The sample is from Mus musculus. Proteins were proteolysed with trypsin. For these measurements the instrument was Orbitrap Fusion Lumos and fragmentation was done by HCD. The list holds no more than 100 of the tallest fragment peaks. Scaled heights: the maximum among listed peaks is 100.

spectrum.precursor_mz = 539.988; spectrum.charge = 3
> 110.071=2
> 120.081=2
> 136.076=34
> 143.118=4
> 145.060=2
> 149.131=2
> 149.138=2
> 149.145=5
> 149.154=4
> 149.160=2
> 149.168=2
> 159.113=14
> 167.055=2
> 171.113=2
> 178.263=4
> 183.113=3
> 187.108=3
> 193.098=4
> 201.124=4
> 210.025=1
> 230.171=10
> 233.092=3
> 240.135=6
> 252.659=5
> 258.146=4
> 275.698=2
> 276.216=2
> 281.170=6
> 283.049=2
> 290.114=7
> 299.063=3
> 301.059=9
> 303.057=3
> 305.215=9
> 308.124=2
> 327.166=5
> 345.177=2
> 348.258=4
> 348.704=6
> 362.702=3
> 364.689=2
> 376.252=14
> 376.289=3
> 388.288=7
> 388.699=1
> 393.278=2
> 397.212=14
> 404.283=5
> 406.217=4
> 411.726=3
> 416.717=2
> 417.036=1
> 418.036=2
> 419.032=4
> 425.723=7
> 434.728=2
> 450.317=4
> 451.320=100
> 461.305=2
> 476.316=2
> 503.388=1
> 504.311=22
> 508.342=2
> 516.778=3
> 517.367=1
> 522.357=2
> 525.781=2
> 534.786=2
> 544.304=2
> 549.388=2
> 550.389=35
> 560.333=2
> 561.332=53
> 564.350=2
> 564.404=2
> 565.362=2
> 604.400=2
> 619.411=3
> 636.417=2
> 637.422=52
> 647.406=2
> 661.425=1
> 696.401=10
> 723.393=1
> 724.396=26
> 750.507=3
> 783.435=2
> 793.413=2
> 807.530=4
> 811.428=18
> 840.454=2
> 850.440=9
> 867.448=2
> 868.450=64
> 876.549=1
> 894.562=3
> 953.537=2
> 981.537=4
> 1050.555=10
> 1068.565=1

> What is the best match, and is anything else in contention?
[TMTpro]-AQGYSGLSVK[TMTpro]
Assignment confidence: 0.99

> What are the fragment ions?
136.076,imm. Y
143.118,int(GL-CO)
145.060,int(SG)
159.113,int(SV-CO)
171.113,int(GL)
183.113,int(LS-H2O)
187.108,int(SV)
201.124,int(LS)
240.135,int(SGL-H2O)
258.146,int(SGL)
275.698,y_2++
290.114,int(GYS-H2O)
305.215,intact tag
308.124,int(GYS)
345.177,int(SGLS)
348.258,a_1+
376.252,b_1+
451.320,y_1+
476.316,a_2+
504.311,b_2+
544.304,b_3-NH3+
550.389,y_2+
561.332,b_3+
619.411,y_3-H2O+
637.422,y_3+
696.401,a_4+
724.396,b_4+
750.507,y_4+
783.435,a_5+
793.413,b_5-H2O+
807.530,y_5+
811.428,b_5+
840.454,a_6+
850.440,b_6-H2O+
868.450,b_6+
876.549,y_6-H2O+
894.562,y_6+
953.537,a_7+
981.537,b_7+
1050.555,b_8-H2O+
1068.565,b_8+

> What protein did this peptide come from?
Thrombospondin-1 (Thbs1, P35441), residues 1055 to 1064.

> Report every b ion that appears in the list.
b1, b2, b3, b4, b5, b6, b7 and b8.